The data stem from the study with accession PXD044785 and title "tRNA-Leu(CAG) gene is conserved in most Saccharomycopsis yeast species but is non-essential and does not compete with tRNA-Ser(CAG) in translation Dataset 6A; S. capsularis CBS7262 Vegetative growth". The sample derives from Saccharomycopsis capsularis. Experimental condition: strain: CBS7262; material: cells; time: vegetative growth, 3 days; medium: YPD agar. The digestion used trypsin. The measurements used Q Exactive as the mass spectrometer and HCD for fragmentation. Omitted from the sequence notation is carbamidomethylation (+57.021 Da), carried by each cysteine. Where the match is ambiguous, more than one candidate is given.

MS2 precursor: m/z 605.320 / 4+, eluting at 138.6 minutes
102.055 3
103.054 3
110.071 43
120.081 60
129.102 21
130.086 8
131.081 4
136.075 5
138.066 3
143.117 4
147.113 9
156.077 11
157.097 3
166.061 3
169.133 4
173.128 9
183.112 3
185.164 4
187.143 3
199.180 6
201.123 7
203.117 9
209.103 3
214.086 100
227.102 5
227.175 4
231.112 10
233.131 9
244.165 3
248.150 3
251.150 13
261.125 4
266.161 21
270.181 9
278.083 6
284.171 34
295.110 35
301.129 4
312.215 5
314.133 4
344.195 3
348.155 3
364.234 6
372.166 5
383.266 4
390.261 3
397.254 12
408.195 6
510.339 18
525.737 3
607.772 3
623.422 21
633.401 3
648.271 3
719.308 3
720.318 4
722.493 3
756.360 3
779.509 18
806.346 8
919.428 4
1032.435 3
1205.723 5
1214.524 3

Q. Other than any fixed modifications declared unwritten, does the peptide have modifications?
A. Yes. Modification(s): oxidation on M2.

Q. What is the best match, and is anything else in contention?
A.
#1 FM[+15.9949]ISAFEAHYPESLGVLLIHK (confidence 0.99)

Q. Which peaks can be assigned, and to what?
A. [(102.055, "Imm-E"), (110.071, "Imm-H"), (120.081, "Imm-F"), (129.102, "y1-18"), (130.086, "y1-17"), (136.075, "Imm-Y"), (147.113, "y1"), (157.097, "internal GV"), (173.128, "internal IS-28"), (183.112, "internal IS-18"), (199.180, "internal LL-28"), (201.123, "internal IS"), (209.103, "internal AH"), (227.102, "internal PE"), (227.175, "internal LL"), (231.112, "b2-64"), (233.131, "internal M[+15.9949]I-28"), (251.150, "internal IH"), (261.125, "internal M[+15.9949]I"), (266.161, "y2-18"), (270.181, "internal LGV"), (284.171, "y2"), (295.110, "b2"), (301.129, "internal HY"), (312.215, "y5^2+"), (314.133, "internal PES"), (344.195, "b3-64"), (348.155, "internal AFE"), (364.234, "internal LIH"), (372.166, "internal AHY"), (383.266, "internal LGVL"), (390.261, "y7^2+"), (397.254, "y3"), (408.195, "b3"), (510.339, "y4"), (525.737, "b9^2+"), (623.422, "y5"), (720.318, "b12^2+"), (722.493, "y6"), (779.509, "y7"), (1205.723, "y11")]